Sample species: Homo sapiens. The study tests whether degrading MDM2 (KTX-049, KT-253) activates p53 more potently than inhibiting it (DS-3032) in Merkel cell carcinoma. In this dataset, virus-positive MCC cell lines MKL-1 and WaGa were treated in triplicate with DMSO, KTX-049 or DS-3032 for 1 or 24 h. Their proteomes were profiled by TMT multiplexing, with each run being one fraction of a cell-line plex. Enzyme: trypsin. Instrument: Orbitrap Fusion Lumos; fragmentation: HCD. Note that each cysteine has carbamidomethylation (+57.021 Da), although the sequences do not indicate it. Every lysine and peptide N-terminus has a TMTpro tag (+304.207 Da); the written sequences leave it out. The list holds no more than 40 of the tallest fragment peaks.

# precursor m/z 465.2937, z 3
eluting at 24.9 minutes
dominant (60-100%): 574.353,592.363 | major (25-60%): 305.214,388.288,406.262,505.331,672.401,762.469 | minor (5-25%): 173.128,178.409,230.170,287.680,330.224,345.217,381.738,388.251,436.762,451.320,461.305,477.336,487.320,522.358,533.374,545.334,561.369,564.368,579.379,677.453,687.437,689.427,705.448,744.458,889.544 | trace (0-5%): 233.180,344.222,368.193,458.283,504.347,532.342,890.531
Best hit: no peptide assigned
Measured neutral mass: 1392.859 Da